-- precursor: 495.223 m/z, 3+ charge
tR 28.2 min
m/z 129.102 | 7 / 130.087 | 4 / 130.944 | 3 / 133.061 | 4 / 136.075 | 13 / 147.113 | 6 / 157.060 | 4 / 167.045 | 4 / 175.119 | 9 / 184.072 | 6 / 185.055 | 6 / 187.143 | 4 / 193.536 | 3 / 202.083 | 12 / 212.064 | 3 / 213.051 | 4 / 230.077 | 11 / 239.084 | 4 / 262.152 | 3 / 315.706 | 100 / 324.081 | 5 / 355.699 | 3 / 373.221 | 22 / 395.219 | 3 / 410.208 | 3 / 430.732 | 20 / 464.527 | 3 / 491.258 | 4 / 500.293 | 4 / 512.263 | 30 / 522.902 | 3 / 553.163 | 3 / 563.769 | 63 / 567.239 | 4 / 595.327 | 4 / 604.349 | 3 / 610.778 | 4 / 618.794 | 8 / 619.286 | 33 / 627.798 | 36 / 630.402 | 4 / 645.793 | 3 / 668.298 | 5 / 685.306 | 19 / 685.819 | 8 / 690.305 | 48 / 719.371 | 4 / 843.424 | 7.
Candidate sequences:
- NDQCYDDIRVSR (99%)
Modified residues: none
Bond coverage: 9 of 11
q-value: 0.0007
Measured neutral mass: 1482.647 Da
Order not shown by the fragments: I8-V10
What each peak is: {"136.075": "immonium Y", "175.119": "y1", "202.083": "a2", "212.064": "b2-H2O", "213.051": "b2-NH3", "230.077": "b2", "262.152": "y2", "315.706": "y5^2+", "373.221": "y6^2+", "430.732": "y7^2+", "500.293": "y4-NH3", "512.263": "y8^2+", "563.769": "y9^2+", "618.794": "y10-H2O^2+", "619.286": "y10-NH3^2+", "627.798": "y10^2+", "630.402": "y5", "685.306": "y11^2+", "843.424": "y7-NH3"}

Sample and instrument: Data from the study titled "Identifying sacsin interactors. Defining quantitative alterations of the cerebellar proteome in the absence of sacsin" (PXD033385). The study covers Homo sapiens and Mus musculus. Sample conditions: strain: C57BL/6; material: cerebellum; genotype: wild type; extract: whole tissue lysate (8 M urea); method: Orbitrap Exploris 480. Peptides were produced with trypsin as the protease. Note that fragmentation was by HCD.